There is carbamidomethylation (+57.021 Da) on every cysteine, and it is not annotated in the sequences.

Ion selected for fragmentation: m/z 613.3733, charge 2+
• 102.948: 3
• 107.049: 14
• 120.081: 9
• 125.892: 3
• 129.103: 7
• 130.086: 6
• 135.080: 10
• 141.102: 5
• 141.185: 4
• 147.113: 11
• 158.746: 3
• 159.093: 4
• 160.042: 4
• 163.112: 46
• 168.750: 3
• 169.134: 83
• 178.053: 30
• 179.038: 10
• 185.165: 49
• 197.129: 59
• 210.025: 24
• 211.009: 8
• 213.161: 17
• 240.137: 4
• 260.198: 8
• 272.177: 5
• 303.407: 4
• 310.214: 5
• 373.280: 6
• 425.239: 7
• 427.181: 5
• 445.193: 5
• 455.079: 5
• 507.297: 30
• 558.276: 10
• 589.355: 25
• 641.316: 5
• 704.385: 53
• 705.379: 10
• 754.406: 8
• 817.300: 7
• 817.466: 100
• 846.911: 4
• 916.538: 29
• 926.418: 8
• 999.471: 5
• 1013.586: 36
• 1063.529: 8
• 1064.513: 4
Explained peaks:
  129.103 y1-H2O
  130.086 y1-NH3
  147.113 y1
  169.134 internal PV-CO
  185.165 a2
  197.129 internal PV
  213.161 b2
  260.198 y2
  310.214 b3
  373.280 y3
  425.239 internal PVIN(+0.98)
  445.193 internal IN(+0.98)SE
  507.297 y9^2
  589.355 y5
  641.316 internal PVIN(+0.98)SE
  704.385 y6
  817.466 y7
  916.538 y8
  1013.586 y9
Match: VLPVIN(+0.98)SELLK (firm, 99%)
Modified residues: deamidation on N6
Molecular formula: C57H100N12O17
Theoretical neutral mass: 1224.7329 Da
Precursor mass error: -0.7 ppm
Matched intensity: 67%
Cleavages seen: 8 of 10
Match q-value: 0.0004
Measured neutral mass: 1224.732 Da

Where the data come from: Digestion of the proteins employed trypsin. How were the spectra acquired? On Q Exactive, using HCD.